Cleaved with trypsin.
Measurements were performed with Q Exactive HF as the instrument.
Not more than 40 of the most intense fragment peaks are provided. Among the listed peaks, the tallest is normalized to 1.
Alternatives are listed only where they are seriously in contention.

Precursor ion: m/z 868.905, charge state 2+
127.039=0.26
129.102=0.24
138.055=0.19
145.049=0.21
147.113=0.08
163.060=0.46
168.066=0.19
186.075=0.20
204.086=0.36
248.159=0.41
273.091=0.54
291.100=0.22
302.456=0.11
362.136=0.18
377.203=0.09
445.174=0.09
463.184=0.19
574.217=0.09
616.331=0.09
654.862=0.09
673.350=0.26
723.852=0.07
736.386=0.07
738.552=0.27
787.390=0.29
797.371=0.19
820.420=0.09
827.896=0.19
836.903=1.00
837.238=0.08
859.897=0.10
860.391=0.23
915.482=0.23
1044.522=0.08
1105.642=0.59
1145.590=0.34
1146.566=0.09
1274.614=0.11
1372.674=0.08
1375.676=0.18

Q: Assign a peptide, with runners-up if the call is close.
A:
  (+42.01)-TM(+15.99)ATETEKNGPAAETK	99%

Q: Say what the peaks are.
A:
y1-H2O 129.102
y1 147.113
y2 248.159
b2-H2O 273.091
b2 291.100
b3 362.136
y3 377.203
b4-H2O 445.174
b4 463.184
b5-H2O 574.217
y6 616.331
y7 673.350
y14++ 723.852
y8 787.390
y15++ 797.371
prec-CH4SO++ 836.903
prec-H2O++ 859.897
prec-NH3++ 860.391
y9 915.482
y10 1044.522
y11 1145.590
y12 1274.614
y13 1375.676

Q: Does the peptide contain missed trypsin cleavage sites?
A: 1: after K8.

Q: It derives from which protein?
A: Failed axon connections (A0A7M7HDJ2), residues 2 to 17 (not unique: other genes encoding it, 1).

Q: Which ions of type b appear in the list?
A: b2, b3 and b4.

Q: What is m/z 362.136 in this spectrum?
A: For m/z 362.136, the assignment is b3: the first 3 residues (TMA), charge 1+.